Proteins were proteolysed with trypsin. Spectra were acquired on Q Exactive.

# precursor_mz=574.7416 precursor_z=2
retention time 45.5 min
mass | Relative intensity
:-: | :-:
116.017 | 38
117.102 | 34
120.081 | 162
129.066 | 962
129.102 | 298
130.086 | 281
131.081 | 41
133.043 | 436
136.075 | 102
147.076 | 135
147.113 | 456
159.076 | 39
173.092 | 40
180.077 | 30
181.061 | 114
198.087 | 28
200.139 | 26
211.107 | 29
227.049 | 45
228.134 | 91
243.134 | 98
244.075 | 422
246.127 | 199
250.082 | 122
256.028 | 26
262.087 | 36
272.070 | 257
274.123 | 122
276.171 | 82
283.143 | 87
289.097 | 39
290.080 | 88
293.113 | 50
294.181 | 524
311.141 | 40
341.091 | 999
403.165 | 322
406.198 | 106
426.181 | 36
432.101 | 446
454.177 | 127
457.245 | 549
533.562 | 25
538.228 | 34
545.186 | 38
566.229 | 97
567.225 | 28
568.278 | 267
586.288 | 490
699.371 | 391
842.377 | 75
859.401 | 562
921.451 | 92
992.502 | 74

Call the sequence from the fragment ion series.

Precursor neutral mass is 1147.469 Da (m/z 574.7416, charge state 2+).

y series read C-terminus first; origin at water plus a proton (19.018):
y1 147.113: +128.095 = K
y2 294.181: +147.068 = F
y3 457.245: +163.064 = Y
y4 586.288: +129.043 = E
y5 699.371: +113.083 = L/I
y6 859.401: +160.030 = C(+57.02)
Whole peptide (MH+) minus the last y ion: 289.07 = a gap (could be C(+57.02) + E, in either order)

Together the steps give (289.07 Da)C(+57.02)LEYFK, with each open stretch written as its mass. I and L are not distinguished.

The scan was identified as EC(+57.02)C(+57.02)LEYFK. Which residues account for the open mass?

289.07 Da is EC(+57.02), whose residues add up to 289.073.
The whole peptide comes to 1147.468 Da, against 1147.469 measured.

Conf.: 0.99
What each peak is:
Imm-F 120.081
y(1)-H2O 129.102
y(1)-NH3 130.086
Imm-C(cam) 133.043
Imm-Y 136.075
y(1) 147.113
internal-LE 243.134
internal-C(+57.02)L-CO 246.127
a(2) 262.087
b(2)-H2O 272.070
internal-C(+57.02)L 274.123
y(2)-H2O 276.171
internal-YF-CO 283.143
b(2) 290.080
internal-EY 293.113
y(2) 294.181
internal-YF 311.141
internal-C(+57.02)LE 403.165
internal-LEY 406.198
b(3)-H2O 432.101
y(3) 457.245
b(4)-H2O 545.186
precursor-NH3²⁺ 566.229
y(4)-H2O 568.278
y(4) 586.288
y(5) 699.371
y(6)-NH3 842.377
y(6) 859.401